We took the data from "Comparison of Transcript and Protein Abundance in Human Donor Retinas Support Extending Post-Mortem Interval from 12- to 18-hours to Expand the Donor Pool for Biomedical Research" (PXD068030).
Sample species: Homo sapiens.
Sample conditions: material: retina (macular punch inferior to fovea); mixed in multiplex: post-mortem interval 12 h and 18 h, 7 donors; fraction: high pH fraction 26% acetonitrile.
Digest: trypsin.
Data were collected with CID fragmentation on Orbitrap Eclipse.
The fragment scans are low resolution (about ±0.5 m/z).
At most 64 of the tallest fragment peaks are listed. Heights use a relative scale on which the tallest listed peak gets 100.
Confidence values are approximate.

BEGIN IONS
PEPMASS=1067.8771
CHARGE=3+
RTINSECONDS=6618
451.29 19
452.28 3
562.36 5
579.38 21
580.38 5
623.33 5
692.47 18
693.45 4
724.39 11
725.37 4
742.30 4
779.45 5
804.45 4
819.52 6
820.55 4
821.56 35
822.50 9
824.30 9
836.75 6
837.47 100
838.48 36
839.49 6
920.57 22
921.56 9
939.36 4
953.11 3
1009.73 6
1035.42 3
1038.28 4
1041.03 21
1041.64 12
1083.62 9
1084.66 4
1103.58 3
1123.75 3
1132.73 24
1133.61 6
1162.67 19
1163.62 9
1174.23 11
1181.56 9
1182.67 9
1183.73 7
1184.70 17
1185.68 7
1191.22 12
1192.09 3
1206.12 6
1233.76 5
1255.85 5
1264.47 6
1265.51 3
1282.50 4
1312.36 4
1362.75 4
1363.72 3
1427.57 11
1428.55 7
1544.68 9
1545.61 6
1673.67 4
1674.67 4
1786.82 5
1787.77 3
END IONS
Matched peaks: 451.29 = y1 | 452.28 = y1 13C | 562.36 = y2-NH3 | 579.38 = y2 | 580.38 = y2 13C | 623.33 = b3 | 692.47 = y3 | 693.45 = y3 13C | 724.39 = b4 | 725.37 = b4 13C | 804.45 = y4-NH3 | 819.52 = b5-H2O | 820.55 = b5-H2O 13C | 821.56 = y4 | 822.50 = y4 13C | 837.47 = b5 | 838.48 = b5 13C | 920.57 = y5 | 921.56 = y5 13C | 953.11 = b14++ | 1083.62 = y6 | 1084.66 = y6 13C | 1132.73 = b17-H2O++ | 1162.67 = b8 | 1163.62 = b8 13C | 1174.23 = y17-H2O++ | 1184.70 = y7 | 1185.68 = y7 13C | 1191.22 = b18++ | 1233.76 = b9 | 1312.36 = b20++ | 1362.75 = b10
Sequence: (tmtpro)-GNFTLPEVAEC(triox)FDEITYVELQK(tmtpro), 0.85
Elemental formula: C131[13C]14H223N27[15N]4O47S
Theoretical neutral mass: 3200.6084 Da
Precursor mass error: +0.3 ppm
From protein: Heterogeneous nuclear ribonucleoprotein U (HNRNPU, Q00839)
Observed mass: 3200.609 Da
Order not fixed by the main ion series: G1-F3, P6-V8, C11-E14